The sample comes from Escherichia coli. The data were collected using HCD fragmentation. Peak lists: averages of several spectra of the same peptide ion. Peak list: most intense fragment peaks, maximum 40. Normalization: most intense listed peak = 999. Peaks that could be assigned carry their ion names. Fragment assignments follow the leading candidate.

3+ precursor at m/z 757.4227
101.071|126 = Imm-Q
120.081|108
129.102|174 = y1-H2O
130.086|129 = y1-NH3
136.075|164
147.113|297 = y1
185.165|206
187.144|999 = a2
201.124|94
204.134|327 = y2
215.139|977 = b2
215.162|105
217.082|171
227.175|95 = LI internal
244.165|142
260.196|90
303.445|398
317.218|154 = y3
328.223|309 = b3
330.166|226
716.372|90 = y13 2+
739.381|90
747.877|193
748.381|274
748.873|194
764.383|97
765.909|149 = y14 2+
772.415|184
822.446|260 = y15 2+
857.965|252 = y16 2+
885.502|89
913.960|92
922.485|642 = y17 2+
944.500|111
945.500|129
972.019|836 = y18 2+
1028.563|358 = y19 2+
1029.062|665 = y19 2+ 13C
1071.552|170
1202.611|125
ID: TLIVEAIVRETGAC(cam)NVQVIGK - 0.99
Molecular formula: C98H172N28O31S
Theoretical neutral mass: 2269.2464 Da
Explained intensity: 66%
Source protein: RNA-binding protein YhbY (yhbY, P0AGK4)
Location: 60-80
Protein's organism: Escherichia coli
Order not shown by the fragments: T1-L2, R9-V18